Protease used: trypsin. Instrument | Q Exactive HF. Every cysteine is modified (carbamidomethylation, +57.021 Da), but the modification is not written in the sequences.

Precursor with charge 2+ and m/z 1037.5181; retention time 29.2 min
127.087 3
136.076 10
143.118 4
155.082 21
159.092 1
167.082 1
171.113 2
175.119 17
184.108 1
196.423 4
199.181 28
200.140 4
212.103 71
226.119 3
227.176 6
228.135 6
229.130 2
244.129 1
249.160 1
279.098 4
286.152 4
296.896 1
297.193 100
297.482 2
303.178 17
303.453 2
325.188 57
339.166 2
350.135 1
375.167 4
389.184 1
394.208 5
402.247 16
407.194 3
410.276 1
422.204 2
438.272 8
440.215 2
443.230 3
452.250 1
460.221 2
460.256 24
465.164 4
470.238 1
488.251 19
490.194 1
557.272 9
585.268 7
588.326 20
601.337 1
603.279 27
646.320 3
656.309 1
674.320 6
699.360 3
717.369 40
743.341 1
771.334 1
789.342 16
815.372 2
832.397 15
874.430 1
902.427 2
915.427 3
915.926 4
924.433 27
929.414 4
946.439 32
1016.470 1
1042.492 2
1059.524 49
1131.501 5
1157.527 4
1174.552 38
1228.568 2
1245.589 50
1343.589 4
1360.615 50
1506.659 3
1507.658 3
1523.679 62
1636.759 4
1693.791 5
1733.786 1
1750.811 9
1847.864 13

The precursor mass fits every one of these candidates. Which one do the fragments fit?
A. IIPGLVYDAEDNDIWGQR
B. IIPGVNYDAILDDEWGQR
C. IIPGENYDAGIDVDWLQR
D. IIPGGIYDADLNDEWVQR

D, peptide IIPGGIYDADLNDEWVQR. How many b and y ions match? 7 for A, 7 for B, 9 for C and 19 for D.

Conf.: high, 99%
Peak assignments:
y1	175.119
y2	303.178
y3	402.247
y4	588.326
y5	717.369
y6	832.397
y7	946.439
y8	1059.524
y9	1174.552
y10	1245.589
y11	1360.615
y12	1523.679
y13	1636.759
y14	1693.791
y15	1750.811
y16	1847.864
y16(2+)	924.433
b2	227.176
b5	438.272
y2-NH3	286.152
y5-H2O	699.360
y6-NH3	815.372
y7-NH3	929.414
y8-NH3	1042.492
y9-NH3	1157.527
y10-NH3	1228.568
y11-NH3	1343.589
y12-NH3	1506.659
y15-NH3	1733.786
y16-H2O(2+)	915.427
y16-NH3(2+)	915.926
a2	199.181
a5	410.276
internal PG-CO	127.087
internal GI-CO	143.118
internal PG	155.082
internal GI	171.113
internal LN-CO	200.140
internal PGG	212.103
internal LN	228.135
internal YD	279.098
internal IPGG	325.188
internal YDA	350.135
internal YDAD	465.164
internal PGGIY	488.251
internal PGGIYD	603.279
immonium Y	136.076
immonium W	159.092
y12-NH3 13C	1507.658